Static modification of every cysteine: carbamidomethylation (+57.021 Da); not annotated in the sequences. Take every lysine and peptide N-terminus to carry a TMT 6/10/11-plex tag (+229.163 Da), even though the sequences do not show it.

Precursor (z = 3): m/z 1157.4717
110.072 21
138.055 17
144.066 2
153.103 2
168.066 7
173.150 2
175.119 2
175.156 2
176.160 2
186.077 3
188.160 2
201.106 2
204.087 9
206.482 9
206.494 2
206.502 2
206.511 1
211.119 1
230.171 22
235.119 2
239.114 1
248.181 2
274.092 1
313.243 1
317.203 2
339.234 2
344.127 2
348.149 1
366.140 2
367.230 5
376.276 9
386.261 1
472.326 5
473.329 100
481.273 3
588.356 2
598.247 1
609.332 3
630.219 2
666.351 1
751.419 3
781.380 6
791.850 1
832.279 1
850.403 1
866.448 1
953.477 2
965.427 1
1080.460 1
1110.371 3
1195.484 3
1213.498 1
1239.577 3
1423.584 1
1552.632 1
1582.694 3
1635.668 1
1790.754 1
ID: HNQGDS[+79.9663]DDDVEETHPMDGNDSDYDPK [high]
Chemical formula: C132[13C]8H207N36[15N]2O61PS | Calculated mass: 3469.3931 Da | Cleavages seen: 13 of 25 | Taxon: Homo sapiens | Measured neutral mass: 3469.393 Da | Residues whose order the peaks leave open: S6-H14, P15-D17, G18-D20
Fragment annotation:
| m/z | ion |
|---|---|
| 110.072 | Imm-H |
| 211.119 | int(TH-28) |
| 230.171 | whole tag |
| 235.119 | int(HP) |
| 239.114 | int(TH) |
| 339.234 | a1 |
| 344.127 | int(PMD) |
| 367.230 | b1 |
| 376.276 | y1 |
| 473.329 | y2 |
| 481.273 | b2 |
| 588.356 | y3 |
| 598.247 | b9-98(2+) |
| 609.332 | b3 |
| 630.219 | int(PMDGND) |
| 666.351 | b4 |
| 751.419 | y4 |
| 781.380 | b5 |
| 791.850 | y12(2+) |
| 850.403 | b6-98 |
| 866.448 | y5 |
| 953.477 | y6 |
| 965.427 | b7-98 |
| 1080.460 | b8-98 |
| 1195.484 | b9-98 |
| 1239.577 | y9 |
| 1423.584 | b11-98 |
| 1582.694 | y12 |
| 1790.754 | b14-98 |

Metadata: Sampled organism(s): Homo sapiens. Sample conditions: strain: MCF-7; material: cells; mixed conditions: estrogen; estrogen plus rapamycin. The instrument used was Q Exactive.